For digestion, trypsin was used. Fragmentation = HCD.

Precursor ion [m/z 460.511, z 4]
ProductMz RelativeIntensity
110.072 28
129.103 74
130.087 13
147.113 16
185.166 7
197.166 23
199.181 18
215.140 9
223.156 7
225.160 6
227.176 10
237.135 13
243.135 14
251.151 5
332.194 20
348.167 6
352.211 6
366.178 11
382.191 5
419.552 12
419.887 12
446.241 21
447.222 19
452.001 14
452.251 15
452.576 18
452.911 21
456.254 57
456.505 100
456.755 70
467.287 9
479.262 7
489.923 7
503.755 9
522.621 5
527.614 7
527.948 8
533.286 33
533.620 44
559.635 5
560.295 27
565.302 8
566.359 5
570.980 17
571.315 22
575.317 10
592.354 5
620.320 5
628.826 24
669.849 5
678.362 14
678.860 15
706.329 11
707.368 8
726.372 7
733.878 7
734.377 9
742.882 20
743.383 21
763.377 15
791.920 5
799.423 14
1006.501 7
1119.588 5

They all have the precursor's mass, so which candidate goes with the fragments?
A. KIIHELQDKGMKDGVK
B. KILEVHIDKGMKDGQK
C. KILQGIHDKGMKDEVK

The answer is B, KILEVHIDKGMKDGQK.

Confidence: 99%
Interpreted peaks: y1 at 147.113, y3 at 332.194, y4 at 447.222, y5 at 575.317, y7 at 763.377, y7^2+ at 382.191, y8^2+ at 446.241, y9 at 1006.501, y9^2+ at 503.755, y10 at 1119.588, y10^2+ at 560.295, y11^2+ at 628.826, y11^3+ at 419.552, y12^2+ at 678.362, y12^3+ at 452.576, y13^2+ at 742.882, y14^2+ at 799.423, y14^3+ at 533.286, y15^3+ at 570.980, y1-18 at 129.103, y1-17 at 130.087, y12-17^2+ at 669.849, y13-18^2+ at 733.878, b2-17 at 225.160, b4-17 at 467.287, b5-17 at 566.359, b6-17^2+ at 352.211, precursor-17^4+ at 456.254, int IL-28 at 199.181, int LE-28 at 215.140, int HI-28 at 223.156, int IL at 227.176, int VH at 237.135, int LE at 243.135, int HI at 251.151, int EVH-18 at 348.167, int EVH at 366.178, int LEVH at 479.262, immonium H at 110.072, y11^3+ M+1 at 419.887, y12^3+ M+1 at 452.911, precursor-17^4+ M+1 at 456.505, precursor-17^4+ M+2 at 456.755, y14^3+ M+1 at 533.620, y15^3+ M+1 at 571.315, y12^2+ M+1 at 678.860, y13-18^2+ M+1 at 734.377, y13^2+ M+1 at 743.383